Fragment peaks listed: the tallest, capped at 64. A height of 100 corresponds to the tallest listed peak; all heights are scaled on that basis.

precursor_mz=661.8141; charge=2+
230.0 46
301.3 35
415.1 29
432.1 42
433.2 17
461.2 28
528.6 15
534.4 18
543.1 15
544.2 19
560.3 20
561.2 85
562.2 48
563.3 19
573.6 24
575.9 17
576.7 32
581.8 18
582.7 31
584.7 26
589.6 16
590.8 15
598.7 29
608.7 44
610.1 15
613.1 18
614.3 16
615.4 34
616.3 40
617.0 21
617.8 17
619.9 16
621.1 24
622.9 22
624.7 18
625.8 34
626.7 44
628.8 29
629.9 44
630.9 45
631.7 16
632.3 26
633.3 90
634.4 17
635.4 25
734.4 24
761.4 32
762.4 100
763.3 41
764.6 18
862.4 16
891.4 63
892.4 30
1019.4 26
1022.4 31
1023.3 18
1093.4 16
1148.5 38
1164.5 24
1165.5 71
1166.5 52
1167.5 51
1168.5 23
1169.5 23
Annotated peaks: {"y4+": 561.2, "y6+ +AE": 761.4, "y7+ +T": 862.4, "y8+ +C(+57.02)": 1022.4, "b1+ +(+229.16)-A": 301.3, "b2+ +C(+57.02)": 461.2, "b4+ +TA": 633.3, "b5+ +E": 762.4, "b6+ +E": 891.4, "b7+ +Q": 1019.4, "b8+ +E": 1148.5, "a3+": 534.4, "a5+": 734.4, "y3+ or y7++": 432.1, "y4-NH3+ or b3-H2O+": 544.2, "b4+ 13C": 634.4, "b5+ 13C": 763.3, "b6+ 13C": 892.4, "y8+ 13C": 1023.3}
Putative peptide: (+229.16)-AC(+57.02)TAEEQER [0.99]
Modified residues: a TMT 6/10/11-plex tag on the N-terminus and carbamidomethylation on C2; Formula: C49[13C]4H88N15[15N]O21S; Monoisotopic mass: 1321.6135 Da; Precursor mass error: +0.1 ppm; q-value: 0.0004; Species: Pelagomonas calceolata

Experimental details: The specimen is from Pelagomonas calceolata. Sample details: strain: CCMP1756; material: cells; medium: Aquil synthetic seawater; mixed conditions: iron replete, deplete and resupply at high and low light, day and night, plus pooled reference; fraction: 9. Proteolysis was carried out with trypsin. Instrument: LTQ Orbitrap Velos; fragmentation: CID. Low-resolution MS/MS; allow 0.5 m/z on fragment masses.